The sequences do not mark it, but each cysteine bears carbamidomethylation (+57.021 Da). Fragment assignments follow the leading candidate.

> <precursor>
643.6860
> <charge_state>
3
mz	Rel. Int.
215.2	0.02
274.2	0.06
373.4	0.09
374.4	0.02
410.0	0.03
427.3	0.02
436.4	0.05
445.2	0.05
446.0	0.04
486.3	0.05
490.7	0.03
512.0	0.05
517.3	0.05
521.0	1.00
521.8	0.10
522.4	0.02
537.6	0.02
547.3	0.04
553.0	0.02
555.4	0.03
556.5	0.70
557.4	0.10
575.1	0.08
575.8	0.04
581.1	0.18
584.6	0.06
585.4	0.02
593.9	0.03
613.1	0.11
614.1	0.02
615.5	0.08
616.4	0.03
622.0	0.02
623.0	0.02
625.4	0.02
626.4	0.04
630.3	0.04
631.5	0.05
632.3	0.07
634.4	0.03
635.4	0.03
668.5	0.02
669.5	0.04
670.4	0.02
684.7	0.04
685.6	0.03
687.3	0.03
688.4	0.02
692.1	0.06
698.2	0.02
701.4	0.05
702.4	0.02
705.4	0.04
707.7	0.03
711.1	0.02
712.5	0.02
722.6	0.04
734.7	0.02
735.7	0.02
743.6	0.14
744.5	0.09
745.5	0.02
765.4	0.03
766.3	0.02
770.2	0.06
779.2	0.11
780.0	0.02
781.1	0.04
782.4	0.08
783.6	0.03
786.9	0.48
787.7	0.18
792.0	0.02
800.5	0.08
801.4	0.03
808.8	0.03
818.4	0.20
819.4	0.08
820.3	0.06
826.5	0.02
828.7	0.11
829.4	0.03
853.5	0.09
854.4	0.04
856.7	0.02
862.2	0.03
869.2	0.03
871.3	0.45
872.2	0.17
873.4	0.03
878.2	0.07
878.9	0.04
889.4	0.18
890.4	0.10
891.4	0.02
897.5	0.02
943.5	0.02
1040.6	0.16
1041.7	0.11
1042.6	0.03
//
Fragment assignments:
y2 +VR 274.2
y3 +V 373.4
y4 +L 486.3
y5 +E 615.5
y6 +Q 743.6
y9 +PSL 1040.6
y9^2+ 521.0
y10^2+ +A 556.5
y11^2+ +L 613.1
y16^2+ 871.3
b5 547.3
b6 +S 634.4
b7 +A 705.4
b8 +L 818.4
b9 +A 889.4
b15^2+ 779.2
b16^2+ +V 828.7
b7-H2O 687.3
y3 isotope 374.4
b8 isotope 819.4
b9 isotope 890.4
y9 isotope 1041.7
Proposed peptide: STPNFSALAPSLQELVVR - very strong, 99%
Mods: none | Formula: C86H141N23O27 | Calculated monoisotopic mass: 1928.0367 Da | Intensity explained: 51% | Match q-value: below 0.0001

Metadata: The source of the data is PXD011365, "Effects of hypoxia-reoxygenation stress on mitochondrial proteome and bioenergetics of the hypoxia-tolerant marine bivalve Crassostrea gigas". Species sampled: Magallana gigas. Conditions of this sample: material: gill mitochondria; extract: phosphoprotein-enriched mitochondrial proteins. Digested with trypsin. Low-resolution MS/MS; allow 0.5 m/z on fragment masses.